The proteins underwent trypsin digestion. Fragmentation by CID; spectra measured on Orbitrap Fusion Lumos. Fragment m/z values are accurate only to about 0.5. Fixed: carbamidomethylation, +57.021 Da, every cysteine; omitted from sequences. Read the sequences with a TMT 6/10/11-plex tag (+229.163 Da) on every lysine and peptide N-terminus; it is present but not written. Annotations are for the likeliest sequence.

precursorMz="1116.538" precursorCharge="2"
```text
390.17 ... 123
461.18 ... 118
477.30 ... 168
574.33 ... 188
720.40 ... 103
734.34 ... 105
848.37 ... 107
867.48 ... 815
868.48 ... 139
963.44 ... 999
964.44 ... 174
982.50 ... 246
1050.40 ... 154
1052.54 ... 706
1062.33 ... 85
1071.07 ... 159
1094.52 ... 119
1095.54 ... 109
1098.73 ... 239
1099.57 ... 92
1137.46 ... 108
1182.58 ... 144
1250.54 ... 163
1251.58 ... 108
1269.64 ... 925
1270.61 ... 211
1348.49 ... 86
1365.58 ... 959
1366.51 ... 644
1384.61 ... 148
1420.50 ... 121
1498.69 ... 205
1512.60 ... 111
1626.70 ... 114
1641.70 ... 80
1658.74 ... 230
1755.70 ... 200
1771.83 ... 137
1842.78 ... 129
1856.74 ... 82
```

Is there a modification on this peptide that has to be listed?
No modifications to list.

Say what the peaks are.
m/z 477.30: y2 +TK
m/z 720.40: y4 +NE
m/z 867.48: y5 +F
m/z 982.50: y6 +D
m/z 1095.54: y7 +L
m/z 1182.58: y8 +S
m/z 1269.64: y9 +S
m/z 1384.61: y10 +D
m/z 1498.69: y11 +N
m/z 1658.74: y12 +C
m/z 1771.83: y13 +L
m/z 1842.78: y14 +A
m/z 390.17: b1 +C
m/z 461.18: b2 +A
m/z 574.33: b3 +L
m/z 734.34: b4 +C
m/z 848.37: b5 +N
m/z 963.44: b6 +D
m/z 1050.40: b7 +S
m/z 1137.46: b8 +S
m/z 1250.54: b9 +L
m/z 1365.58: b10 +D
m/z 1512.60: b11 +F
m/z 1626.70: b12 +N
m/z 1755.70: b13 +E
m/z 1856.74: b14 +T
m/z 1641.70: y12-17
m/z 1348.49: b10-17
m/z 868.48: y5 iso1
m/z 1270.61: y9 iso1
m/z 1366.51: b10 iso1

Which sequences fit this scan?
- CALCNDSSLDFNETK (0.99)

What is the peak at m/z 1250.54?
m/z 1250.54 is assigned as b9, that is, the first 9 residues (CALCNDSSL), charge 1+.

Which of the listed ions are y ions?
y2, y4, y5, y6, y7, y8, y9, y10, y11, y12, y13 and y14.